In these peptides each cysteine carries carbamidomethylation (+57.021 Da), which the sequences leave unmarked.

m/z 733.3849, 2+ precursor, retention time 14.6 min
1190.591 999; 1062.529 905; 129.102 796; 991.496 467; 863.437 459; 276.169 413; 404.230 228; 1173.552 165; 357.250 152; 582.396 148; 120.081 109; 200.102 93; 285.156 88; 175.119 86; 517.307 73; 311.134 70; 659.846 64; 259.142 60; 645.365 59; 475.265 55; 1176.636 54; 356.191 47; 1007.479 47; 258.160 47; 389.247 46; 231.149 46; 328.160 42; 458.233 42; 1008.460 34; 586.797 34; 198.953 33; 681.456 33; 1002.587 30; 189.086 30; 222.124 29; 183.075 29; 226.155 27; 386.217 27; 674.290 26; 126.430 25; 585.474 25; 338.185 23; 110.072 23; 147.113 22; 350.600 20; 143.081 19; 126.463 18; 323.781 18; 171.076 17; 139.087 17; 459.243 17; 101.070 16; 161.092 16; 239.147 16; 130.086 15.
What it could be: {"FKQAQMSQQITR": 0.99}
Precursor mass error: +3.1 ppm
Explained intensity: 67%
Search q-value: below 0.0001
From protein: Vacuolar ATP synthase subunit E (SMACR_05215, A0A8S8ZQT9)
Species: Sordaria macrospora
Residues the ladder does not order: M6-S7
Ions assigned: 175.119 [y1+], 389.247 [y3+], 517.307 [y4+], 645.365 [y5+], 863.437 [y7+], 991.496 [y8+], 1062.529 [y9+], 659.846 [y11++], 276.169 [b2+], 404.230 [b3+], 475.265 [b4+], 1190.591 [b10+], 258.160 [b2-H2O+], 259.142 [b2-NH3+], 386.217 [b3-H2O+], 458.233 [b4-NH3+], 586.797 [b10-H2O++], 200.102 [int(QA)], 328.160 [int(QAQ)], 101.070 [imm Q], 120.081 [imm F]

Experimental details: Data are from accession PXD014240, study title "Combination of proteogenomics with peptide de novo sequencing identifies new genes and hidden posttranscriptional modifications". In terms of species, the sample is from Sordaria macrospora. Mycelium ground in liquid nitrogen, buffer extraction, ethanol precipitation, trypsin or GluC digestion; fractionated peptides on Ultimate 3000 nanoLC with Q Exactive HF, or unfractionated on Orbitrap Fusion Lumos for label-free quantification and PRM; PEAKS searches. Sample details: strain: R19027 (wild type); genotype: wild type; genome: PRJNA391581; material: mycelium; time: 7 days; medium: BMM liquid medium; method: trypsin digestion, pH 8. Digestion was done with trypsin.